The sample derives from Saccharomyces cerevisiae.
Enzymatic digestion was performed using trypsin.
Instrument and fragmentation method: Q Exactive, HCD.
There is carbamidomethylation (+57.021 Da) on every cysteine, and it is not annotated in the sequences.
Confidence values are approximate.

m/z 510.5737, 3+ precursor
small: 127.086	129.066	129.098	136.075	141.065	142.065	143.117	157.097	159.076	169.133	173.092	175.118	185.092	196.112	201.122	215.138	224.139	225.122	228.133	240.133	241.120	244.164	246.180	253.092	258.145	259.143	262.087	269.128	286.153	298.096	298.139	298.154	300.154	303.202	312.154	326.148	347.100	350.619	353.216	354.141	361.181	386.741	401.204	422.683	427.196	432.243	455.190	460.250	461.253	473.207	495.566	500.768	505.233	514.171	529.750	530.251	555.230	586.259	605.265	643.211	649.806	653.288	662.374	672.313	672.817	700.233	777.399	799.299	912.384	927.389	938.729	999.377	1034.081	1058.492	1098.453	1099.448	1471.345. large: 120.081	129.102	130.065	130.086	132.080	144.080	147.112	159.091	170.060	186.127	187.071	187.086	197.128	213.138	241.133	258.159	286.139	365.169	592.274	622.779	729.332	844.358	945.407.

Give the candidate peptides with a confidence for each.
  WVGEITDHCEGVK: 0.99

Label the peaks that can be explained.
  129.102 y1-H2O
  130.086 y1-NH3
  147.112 y1
  159.091 Imm-W
  246.180 y2
  258.159 a2
  286.139 internal VGE
  286.153 b2
  300.154 internal GEI
  303.202 y3
  347.100 internal CEG
  354.141 internal TDH
  365.169 y6++
  401.204 internal GEIT
  422.683 y7++
  432.243 y4
  473.207 y8++
  514.171 internal TDHC
  529.750 y9++
  530.251 y9++ isotope
  592.274 y5
  622.779 y11++
  672.313 y12++
  729.332 y6
  844.358 y7
  927.389 y8-H2O
  945.407 y8
  1058.492 y9
  1098.453 b9
  1099.448 b9 isotope

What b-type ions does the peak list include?
b2 and b9.

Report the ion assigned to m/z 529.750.
Assignment for m/z 529.750: y9++, i.e. the last 9 residues (ITDHCEGVK), charge 2+.

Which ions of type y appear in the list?
y1, y2, y3, y4, y5, y6, y7, y8, y9, y11 and y12.